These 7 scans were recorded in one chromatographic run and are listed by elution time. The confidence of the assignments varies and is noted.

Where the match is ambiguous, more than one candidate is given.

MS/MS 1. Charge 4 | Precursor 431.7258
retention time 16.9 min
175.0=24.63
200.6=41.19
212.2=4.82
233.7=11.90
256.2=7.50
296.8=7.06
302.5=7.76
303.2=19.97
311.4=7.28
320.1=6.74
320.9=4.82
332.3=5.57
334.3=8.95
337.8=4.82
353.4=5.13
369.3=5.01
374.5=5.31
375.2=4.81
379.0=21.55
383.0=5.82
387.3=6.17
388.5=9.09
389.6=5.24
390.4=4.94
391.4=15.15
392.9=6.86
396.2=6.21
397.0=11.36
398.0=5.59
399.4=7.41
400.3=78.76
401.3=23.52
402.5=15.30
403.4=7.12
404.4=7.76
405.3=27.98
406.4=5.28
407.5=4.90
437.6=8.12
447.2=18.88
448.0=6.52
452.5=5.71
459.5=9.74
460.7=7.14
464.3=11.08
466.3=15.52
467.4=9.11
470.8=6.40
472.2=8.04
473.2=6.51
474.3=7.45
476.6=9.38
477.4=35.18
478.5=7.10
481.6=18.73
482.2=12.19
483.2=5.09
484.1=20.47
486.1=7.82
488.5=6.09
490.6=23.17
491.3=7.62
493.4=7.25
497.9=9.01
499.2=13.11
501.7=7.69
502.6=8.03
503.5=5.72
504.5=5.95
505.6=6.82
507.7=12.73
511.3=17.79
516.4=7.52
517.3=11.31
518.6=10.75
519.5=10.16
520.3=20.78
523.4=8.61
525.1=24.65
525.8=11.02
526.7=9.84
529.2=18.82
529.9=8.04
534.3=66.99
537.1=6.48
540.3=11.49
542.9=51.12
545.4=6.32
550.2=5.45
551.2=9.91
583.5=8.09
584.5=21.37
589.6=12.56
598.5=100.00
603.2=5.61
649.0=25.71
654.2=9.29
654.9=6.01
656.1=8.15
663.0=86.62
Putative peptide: no peptide assigned
Neutral mass: 1722.874 Da

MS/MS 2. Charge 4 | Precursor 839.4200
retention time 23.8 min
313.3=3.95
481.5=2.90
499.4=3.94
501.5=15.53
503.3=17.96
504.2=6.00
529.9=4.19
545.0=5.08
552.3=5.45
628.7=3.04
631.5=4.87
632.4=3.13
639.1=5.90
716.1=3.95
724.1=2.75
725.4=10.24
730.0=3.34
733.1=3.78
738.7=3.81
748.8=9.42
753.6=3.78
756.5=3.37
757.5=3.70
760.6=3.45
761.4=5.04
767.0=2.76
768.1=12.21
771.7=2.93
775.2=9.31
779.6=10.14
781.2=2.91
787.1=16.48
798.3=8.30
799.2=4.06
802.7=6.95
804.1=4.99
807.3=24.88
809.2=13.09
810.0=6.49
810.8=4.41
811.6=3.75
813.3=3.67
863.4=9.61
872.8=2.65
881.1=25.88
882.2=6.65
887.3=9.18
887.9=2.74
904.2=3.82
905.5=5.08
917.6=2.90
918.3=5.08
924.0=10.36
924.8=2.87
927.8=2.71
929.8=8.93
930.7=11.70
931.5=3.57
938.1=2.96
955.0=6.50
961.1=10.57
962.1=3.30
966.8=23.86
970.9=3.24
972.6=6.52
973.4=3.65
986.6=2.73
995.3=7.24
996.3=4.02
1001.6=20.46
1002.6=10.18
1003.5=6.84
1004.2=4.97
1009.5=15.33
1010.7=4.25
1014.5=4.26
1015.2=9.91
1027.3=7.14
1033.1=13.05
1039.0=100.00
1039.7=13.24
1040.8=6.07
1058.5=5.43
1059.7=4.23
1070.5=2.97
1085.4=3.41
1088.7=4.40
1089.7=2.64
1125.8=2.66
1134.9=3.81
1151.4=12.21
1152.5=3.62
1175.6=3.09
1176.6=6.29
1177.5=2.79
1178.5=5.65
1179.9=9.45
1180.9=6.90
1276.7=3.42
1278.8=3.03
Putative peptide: unidentified
Neutral mass: 3353.651 Da

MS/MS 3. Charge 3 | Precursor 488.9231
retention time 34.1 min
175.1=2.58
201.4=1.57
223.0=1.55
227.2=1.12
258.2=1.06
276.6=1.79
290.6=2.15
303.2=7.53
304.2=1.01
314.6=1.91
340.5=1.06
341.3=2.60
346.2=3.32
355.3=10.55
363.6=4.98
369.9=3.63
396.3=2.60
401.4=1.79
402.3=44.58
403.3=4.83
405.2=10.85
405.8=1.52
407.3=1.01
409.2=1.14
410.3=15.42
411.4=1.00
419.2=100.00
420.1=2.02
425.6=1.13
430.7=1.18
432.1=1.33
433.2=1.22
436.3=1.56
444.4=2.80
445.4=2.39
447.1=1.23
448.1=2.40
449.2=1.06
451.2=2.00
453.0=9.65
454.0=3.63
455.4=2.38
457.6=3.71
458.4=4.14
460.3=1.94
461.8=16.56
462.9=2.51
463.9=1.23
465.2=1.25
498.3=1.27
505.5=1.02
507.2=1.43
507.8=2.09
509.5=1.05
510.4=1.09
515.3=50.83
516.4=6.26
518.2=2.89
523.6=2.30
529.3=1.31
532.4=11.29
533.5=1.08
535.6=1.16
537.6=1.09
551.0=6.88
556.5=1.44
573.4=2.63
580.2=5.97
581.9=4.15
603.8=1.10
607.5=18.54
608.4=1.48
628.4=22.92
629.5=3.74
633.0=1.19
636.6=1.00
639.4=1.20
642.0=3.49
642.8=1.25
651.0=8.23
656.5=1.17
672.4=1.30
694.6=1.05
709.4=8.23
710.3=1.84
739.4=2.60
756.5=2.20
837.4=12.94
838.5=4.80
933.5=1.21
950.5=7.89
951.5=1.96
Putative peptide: (fo)-HREEEQLLVQR, more likely than not, 75%
Neutral mass: 1463.747 Da
Peaks accounted for: 419.2: b6++ | 515.3: y4 | 402.3: y3 | 628.4: y5 | 410.3: b6-H2O++ | 837.4: b6 | 532.4: b8++ | 355.3: b5++ | 709.4: b5 | 950.5: b7 | 303.2: y2 | 516.4: y4 isotope | 580.2: b4 | 403.3: y3 isotope | 838.5: b6 isotope | 581.9: b9++ | 629.5: y5 isotope | 739.4: y6-NH3 | 175.1: y1 | 756.5: y6 | 290.6: b4++ | 507.8: y8++ | 951.5: b7 isotope | 710.3: b5 isotope

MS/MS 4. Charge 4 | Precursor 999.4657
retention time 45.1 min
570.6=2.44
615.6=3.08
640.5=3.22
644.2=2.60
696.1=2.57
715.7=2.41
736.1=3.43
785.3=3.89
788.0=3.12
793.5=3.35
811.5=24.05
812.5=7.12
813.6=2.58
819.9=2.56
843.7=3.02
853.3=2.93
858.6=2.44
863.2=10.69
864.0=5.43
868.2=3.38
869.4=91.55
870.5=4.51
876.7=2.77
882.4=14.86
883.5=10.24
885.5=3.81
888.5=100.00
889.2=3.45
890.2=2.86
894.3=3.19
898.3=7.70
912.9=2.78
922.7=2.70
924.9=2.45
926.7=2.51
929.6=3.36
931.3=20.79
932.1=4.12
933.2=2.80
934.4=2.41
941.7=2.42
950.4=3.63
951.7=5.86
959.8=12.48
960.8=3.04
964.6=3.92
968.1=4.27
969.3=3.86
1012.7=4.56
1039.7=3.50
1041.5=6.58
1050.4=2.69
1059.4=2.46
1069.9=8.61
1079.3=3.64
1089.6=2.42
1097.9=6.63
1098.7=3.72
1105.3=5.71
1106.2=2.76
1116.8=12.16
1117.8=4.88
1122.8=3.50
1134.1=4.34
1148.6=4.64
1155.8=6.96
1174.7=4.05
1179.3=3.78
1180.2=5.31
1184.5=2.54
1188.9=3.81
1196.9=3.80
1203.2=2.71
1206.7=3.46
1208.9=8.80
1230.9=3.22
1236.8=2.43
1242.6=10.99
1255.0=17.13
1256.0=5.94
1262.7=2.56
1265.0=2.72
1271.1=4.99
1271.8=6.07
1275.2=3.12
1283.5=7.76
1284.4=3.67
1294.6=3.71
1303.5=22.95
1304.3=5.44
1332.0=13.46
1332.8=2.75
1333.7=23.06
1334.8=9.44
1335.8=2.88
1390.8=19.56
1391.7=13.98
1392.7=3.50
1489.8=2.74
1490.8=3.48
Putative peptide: none found
Neutral mass: 3993.834 Da

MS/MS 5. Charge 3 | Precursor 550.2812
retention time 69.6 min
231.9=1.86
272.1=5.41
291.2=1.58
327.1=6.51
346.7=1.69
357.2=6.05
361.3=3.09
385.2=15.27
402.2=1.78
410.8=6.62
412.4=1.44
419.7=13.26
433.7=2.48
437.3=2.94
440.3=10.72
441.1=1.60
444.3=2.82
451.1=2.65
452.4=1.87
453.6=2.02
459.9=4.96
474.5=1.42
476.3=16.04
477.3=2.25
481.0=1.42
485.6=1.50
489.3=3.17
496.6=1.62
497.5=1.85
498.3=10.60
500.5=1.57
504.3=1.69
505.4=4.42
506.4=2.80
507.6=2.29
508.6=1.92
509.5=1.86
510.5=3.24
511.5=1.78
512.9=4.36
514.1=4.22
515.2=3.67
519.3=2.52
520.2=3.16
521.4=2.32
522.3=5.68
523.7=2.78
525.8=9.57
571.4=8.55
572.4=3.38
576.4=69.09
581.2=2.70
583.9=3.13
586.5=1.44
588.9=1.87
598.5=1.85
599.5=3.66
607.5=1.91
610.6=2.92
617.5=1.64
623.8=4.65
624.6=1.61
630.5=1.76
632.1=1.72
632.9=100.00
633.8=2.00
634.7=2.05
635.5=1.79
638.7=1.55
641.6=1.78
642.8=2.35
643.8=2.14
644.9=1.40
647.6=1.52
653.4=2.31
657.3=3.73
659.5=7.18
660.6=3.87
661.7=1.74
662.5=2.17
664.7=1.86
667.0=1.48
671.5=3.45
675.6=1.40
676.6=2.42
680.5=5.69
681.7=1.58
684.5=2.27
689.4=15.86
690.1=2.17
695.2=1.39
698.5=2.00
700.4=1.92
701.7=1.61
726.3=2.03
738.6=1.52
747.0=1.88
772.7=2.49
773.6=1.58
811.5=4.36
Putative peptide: (fo)-AGDIITVLEQHPDGR, highly likely, 85%
Mass error: +0.1 ppm | Neutral mass: 1647.822 Da | Residues the ladder does not order: A1-D3, E9-H11, P12-R15
Peaks accounted for: 632.9: y11++ | 576.4: y10++ | 476.3: y8++ | 689.4: y12++ | 385.2: b4 | 419.7: y7++ | 498.3: b5 | 525.8: y9++ or b10-H2O++ | 571.4: a6 | 272.1: b3 | 811.5: b8 | 599.5: b6 | 444.3: y4 | 698.5: b7

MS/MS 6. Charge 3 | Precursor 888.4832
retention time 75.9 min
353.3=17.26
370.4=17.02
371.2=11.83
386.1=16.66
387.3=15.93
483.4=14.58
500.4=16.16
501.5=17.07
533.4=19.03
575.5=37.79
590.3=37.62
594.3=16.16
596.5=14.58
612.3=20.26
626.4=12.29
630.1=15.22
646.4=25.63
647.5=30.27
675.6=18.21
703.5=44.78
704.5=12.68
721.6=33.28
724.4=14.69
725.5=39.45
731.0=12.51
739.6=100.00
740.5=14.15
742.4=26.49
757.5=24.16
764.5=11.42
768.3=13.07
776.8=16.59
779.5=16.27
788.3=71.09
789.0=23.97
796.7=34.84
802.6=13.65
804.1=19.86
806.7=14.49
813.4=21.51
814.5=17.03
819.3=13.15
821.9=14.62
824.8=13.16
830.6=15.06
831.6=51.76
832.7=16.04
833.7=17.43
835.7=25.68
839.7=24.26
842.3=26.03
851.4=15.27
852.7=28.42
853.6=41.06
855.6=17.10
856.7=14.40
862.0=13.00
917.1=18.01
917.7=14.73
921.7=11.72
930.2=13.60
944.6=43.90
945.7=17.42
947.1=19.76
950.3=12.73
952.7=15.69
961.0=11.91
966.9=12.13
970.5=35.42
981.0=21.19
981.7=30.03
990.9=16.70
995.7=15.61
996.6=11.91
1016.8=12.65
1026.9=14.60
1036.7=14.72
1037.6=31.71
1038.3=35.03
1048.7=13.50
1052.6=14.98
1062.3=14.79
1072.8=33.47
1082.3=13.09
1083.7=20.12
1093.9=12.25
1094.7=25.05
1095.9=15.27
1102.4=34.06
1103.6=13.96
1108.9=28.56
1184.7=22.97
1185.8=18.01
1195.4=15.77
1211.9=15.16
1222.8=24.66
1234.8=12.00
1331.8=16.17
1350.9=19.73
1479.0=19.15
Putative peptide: LQLEQIQQLQQQLQLQLEE(cam)QK, less likely, 35% / LQLEQIQQLQQQLQLQLE(cam)EQK, less likely, 35%
Neutral mass: 2662.428 Da
Peaks accounted for (best match): 831.6: y6 | 703.5: y5 | 944.6: y7 | 853.6: b7 | 725.5: b6 | 590.3: y4 | 970.5: y15++ | 796.7: b13++ | 1102.4: b18++ | 1072.8: y8 | 721.6: y11++ | 1037.6: b17++ | 981.7: b8 | 842.3: y13++ | 1094.7: b9 | 1222.8: b10 | 1350.9: b11 | 1479.0: b12 | 917.1: b15++ | 945.7: y7 isotope | 832.7: y6 isotope | 1195.4: b19++ | 1211.9: y19++ | 1026.9: y16++ | 704.5: y5 isotope

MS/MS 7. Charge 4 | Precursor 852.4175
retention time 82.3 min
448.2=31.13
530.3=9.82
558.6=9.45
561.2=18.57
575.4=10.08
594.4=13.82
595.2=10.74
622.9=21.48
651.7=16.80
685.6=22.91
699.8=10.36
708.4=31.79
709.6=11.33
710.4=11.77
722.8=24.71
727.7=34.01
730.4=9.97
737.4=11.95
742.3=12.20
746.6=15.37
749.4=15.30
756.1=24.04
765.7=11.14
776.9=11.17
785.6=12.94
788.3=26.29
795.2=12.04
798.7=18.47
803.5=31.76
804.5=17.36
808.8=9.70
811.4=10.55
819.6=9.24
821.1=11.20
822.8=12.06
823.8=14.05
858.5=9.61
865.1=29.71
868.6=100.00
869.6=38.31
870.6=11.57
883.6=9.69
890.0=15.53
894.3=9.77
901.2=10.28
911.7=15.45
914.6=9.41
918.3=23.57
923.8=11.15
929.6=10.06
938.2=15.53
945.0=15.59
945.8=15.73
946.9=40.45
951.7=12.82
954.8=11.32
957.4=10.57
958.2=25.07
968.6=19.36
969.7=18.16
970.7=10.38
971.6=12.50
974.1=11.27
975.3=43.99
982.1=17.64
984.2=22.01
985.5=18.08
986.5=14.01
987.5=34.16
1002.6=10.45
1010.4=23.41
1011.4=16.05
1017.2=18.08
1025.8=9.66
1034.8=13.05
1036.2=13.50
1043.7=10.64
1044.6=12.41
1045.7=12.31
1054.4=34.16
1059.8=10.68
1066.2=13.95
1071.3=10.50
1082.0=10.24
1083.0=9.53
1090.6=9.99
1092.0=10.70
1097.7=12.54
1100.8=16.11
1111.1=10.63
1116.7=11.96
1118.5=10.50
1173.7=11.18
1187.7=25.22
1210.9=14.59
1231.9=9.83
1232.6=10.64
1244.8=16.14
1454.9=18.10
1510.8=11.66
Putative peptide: FAEQVEVAIEALSANVPQPFEENE(cam)FIDASR, less likely, 25% / FAEQVEVAIEALSANVPQPFE(cam)ENEFIDASR, less likely, 20% / FAEQVEVAIEALSANVPQPFEE(cam)NEFIDASR, less likely, 20%
Neutral mass: 3405.641 Da
Peaks accounted for (best match): 868.6: y14++ | 975.3: y16++ | 987.5: b9 | 1054.4: y18++ | 708.4: y6 | 803.5: b7 | 448.2: y4 | 1187.7: b11 | 918.3: y15++ | 561.2: y5 | 804.5: b7 isotope | 1210.9: y21++ | 1116.7: b10 | 1510.8: y12 | 709.6: y6 isotope | 1071.3: b20++ | 575.4: b5 | 894.3: y7

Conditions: Organisms in this study: Mus musculus and Rattus norvegicus. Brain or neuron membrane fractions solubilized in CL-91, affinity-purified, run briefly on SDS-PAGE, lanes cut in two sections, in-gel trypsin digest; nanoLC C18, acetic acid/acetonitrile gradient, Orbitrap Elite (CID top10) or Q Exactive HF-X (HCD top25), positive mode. Conditions of this sample: material: brain membrane fraction; treatment: affinity purification with anti-RTN4R; method: Orbitrap Elite, CID top10. Protease: trypsin. Expect fragment mass errors of up to 0.5 m/z.